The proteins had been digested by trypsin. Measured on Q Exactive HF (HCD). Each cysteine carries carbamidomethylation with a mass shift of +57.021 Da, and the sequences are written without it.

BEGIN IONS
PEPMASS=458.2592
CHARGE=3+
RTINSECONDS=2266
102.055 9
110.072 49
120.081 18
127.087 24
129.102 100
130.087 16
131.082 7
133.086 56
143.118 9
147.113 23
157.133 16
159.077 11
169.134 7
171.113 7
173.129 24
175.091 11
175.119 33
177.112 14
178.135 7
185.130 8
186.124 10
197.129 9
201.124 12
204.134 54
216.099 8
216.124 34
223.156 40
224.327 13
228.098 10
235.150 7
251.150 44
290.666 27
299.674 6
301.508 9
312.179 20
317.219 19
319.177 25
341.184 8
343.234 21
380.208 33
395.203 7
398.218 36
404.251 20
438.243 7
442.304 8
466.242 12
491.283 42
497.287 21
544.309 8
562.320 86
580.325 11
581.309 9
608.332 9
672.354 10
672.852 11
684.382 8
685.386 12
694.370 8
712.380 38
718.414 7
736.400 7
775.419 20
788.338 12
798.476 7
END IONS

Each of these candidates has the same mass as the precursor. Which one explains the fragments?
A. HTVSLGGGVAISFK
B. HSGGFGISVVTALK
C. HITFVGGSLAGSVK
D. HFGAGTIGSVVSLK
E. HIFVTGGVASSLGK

Select E (HIFVTGGVASSLGK). Count of matched b and y ions: 1 for A, 1 for B, 6 for C, 1 for D and 12 for E.

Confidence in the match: near certain
Peak annotations:
129.102: y1-18
562.320: y6
204.134: y2
110.072: immonium H
251.150: b2
491.283: y5
223.156: a2
712.380: b7
398.218: b3
380.208: b3-18
290.666: b5-18^2+
319.177: b6-18^2+
173.129: internal VT-28
147.113: y1
497.287: b4
404.251: y4
317.219: y3
120.081: immonium F
130.087: y1-17
201.124: internal VT
159.077: internal TG
580.325: b5-18
186.124: y2-18
143.118: internal VA-28
684.382: a7
694.370: b7-18
216.099: internal TGG
544.309: y6-18
171.113: internal VA
718.414: y8
131.082: internal TG-28
299.674: b5^2+